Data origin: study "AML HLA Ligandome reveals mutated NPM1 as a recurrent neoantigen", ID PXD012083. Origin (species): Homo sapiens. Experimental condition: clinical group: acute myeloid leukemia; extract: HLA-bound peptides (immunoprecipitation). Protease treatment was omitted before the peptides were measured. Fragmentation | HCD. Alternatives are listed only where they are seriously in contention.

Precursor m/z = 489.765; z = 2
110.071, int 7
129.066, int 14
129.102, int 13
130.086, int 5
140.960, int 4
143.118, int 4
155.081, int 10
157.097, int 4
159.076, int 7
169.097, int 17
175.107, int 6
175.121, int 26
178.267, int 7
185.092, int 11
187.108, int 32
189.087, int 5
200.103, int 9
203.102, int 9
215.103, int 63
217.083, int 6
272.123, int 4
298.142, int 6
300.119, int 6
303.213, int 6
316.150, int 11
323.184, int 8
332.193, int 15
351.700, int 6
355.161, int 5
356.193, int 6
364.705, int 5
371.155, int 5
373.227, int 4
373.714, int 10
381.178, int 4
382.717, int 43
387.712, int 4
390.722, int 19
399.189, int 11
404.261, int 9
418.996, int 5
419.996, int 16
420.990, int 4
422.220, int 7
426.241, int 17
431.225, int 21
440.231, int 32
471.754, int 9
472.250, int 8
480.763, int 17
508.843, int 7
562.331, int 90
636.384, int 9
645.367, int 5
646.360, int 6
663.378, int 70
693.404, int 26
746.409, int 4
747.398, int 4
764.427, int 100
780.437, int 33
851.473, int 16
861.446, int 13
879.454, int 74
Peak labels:
175.121	y1 +R
303.213	y2 +K
404.261	y3 +T
562.331	y5 +AS
663.378	y6 +T
332.193	y6(2+)
764.427	y7 +T
382.717	y7(2+)
879.454	y8 +D
440.231	y8(2+)
215.103	b2 +VD
316.150	b3 +T
645.367	y6-H2O
323.184	y6-H2O(2+)
746.409	y7-H2O
747.398	y7-NH3
373.714	y7-H2O(2+)
861.446	y8-H2O
431.225	y8-H2O(2+)
298.142	b3-H2O
399.189	b4-H2O
187.108	a2
480.763	prec-H2O(2+)
159.076	AS internal
175.107	TT-CO internal
185.092	TT-H2O internal
189.087	ST internal
203.102	TT internal
217.083	DT internal
Leading candidate: VDTTASTKR 0.99
Mods: none
Elemental formula: C39H71N13O16
Monoisotopic mass: 977.5142 Da
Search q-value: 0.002
Protein: Proliferation marker protein Ki-67 (MKI67, P46013)
Position in protein: 2714-2722
Species: Homo sapiens
Neutral mass: 977.515 Da
Residues whose order the peaks leave open: A5-S6